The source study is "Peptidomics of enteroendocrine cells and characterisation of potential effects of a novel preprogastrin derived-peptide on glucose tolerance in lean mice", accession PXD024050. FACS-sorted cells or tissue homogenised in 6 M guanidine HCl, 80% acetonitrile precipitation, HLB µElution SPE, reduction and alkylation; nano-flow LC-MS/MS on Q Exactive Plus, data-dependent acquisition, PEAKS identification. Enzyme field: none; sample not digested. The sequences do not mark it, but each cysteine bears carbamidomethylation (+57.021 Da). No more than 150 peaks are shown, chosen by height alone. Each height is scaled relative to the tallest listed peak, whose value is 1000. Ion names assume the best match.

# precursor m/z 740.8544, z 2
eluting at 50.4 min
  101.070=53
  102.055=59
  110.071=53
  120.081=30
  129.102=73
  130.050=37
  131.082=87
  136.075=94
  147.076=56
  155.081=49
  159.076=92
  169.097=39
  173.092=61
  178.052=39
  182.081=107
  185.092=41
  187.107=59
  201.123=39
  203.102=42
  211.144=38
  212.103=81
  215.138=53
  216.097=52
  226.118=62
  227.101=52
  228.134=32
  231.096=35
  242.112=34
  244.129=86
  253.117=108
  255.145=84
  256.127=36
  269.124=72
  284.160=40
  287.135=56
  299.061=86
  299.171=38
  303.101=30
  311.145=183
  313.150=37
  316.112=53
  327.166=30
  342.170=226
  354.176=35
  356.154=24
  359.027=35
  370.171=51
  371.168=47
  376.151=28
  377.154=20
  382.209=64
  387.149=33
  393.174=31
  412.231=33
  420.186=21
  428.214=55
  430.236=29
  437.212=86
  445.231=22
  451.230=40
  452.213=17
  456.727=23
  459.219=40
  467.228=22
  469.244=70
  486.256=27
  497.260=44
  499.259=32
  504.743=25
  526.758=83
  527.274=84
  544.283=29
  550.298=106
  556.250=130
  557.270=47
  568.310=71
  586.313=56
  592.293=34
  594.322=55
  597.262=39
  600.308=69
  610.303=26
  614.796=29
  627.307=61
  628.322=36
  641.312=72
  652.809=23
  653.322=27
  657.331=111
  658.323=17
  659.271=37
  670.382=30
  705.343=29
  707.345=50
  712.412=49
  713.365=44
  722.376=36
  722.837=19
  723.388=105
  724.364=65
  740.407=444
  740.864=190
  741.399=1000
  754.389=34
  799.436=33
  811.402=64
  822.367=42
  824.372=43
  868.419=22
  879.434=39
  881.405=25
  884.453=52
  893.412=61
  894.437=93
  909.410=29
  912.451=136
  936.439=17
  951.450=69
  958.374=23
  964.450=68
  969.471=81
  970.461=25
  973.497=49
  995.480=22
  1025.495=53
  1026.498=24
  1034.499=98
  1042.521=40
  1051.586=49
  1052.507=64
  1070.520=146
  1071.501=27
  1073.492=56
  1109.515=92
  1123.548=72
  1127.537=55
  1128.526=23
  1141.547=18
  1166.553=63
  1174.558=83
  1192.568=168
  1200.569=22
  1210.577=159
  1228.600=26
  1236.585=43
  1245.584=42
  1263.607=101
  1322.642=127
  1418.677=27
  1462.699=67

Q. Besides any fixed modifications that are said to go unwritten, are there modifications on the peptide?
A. No, none to report.

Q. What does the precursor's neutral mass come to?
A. 1479.694 Da, where the mass equals 2 times (m/z − 1.00728).

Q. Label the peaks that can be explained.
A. 182.081 is y1+; 253.117 is y2+; 824.372 is y9+; 881.405 is y10+; 159.076 is b2+; 256.127 is b3+; 412.231 is b4+; 499.259 is b5+; 600.308 is b6+; 657.331 is b7+; 754.389 is b8+; 811.402 is b9+; 912.451 is b10+; 456.727 is b10++; 969.471 is b11+; 1070.520 is b12+; 1127.537 is b13+; 614.796 is b14++; 393.174 is y4-H2O+; 652.809 is y14-H2O++; 894.437 is b10-H2O+; 1052.507 is b12-H2O+; 526.758 is b12-H2O++; 1210.577 is b14-H2O+; 641.312 is b15-H2O++; 131.082 is a2+; 228.134 is a3+; 884.453 is a10+; 1042.521 is a12+; 212.103 is GPG internal; 216.097 is GTG internal; 313.150 is TGPG internal; 136.075 is immonium Y

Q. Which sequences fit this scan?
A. {"SAPRSTGPGTGTGTAY": 0.99}

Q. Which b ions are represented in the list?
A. b2, b3, b4, b5, b6, b7, b8, b9, b10, b11, b12, b13 and b14.

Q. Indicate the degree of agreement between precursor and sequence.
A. Theoretical m/z = 740.8550, thus error = -0.8 ppm.